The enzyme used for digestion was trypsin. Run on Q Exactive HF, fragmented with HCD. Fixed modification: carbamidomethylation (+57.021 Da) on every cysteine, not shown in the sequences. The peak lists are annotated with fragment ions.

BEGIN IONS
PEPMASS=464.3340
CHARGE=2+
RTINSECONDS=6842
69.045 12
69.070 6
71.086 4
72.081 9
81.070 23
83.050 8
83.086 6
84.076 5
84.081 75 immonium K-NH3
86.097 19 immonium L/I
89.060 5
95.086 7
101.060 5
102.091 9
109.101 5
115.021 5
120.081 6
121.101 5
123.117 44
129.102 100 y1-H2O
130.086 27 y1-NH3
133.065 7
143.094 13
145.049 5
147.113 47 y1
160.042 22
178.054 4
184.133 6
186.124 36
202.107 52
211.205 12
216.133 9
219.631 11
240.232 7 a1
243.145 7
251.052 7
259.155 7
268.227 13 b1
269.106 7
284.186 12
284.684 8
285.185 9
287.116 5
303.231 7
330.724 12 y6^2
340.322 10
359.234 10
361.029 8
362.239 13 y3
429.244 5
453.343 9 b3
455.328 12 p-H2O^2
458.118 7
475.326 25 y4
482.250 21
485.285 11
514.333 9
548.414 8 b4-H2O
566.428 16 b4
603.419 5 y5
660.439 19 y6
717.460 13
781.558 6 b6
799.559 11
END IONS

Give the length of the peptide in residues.
Its length is 7 residues.

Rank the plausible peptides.
[Myristoyl]-GGKLSKK (prob. 0.90)